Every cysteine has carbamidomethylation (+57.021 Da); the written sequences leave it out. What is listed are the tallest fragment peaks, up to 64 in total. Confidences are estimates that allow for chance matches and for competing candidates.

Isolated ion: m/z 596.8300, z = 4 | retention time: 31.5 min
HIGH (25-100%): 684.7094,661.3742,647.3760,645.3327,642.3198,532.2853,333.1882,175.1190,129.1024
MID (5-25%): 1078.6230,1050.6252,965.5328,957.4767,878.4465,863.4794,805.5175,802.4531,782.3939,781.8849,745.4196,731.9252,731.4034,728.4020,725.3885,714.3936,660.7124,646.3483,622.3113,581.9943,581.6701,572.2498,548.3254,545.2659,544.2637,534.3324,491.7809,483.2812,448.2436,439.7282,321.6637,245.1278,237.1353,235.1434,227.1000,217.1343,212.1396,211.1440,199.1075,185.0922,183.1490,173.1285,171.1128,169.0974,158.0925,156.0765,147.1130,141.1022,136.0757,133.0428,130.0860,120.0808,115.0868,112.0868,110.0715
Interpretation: SRLVRPICLPEPAPRPPDGTR, probability 0.99
PTMs: only the fixed ones
Formula: C103H174N34O29S
Mass error: +0.1 ppm
Observed mass: 2383.291 Da
Order taken from the database: S1-R2, L3-I7, P10-E11, P12-A13, P14-R15, P17-D18, G19-T20
Peak labels:
y1 +R	175.1190
y3 +GT	333.1882
y5 +PD	545.2659
y6 +P	642.3198
y6++	321.6637
y8++ +PR	448.2436
y10++ +PA	532.2853
y12++ +PE	645.3327
y14++ +CL	781.8849
y19+++	714.3936
b8++	491.7809
b9++ +L	548.3254
b11++ +PE	661.3742
b13++ +PA	745.4196
b15+++ +PR	581.6701
b18+++ +PPD	684.7094
y1-NH3	158.0925
y8-NH3	878.4465
y8-NH3++	439.7282
b8-NH3	965.5328
b9-NH3	1078.6230
b15-NH3++	863.4794
internal PA-CO	141.1022
internal PA	169.0974
internal PI-CO	183.1490
internal PI	211.1440
Imm-R-NH3	112.0868
Imm-C(cam)	133.0428

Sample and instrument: Recorded for this sample: run type: standard. The method of fragmentation was HCD. The peptides are synthetic standards.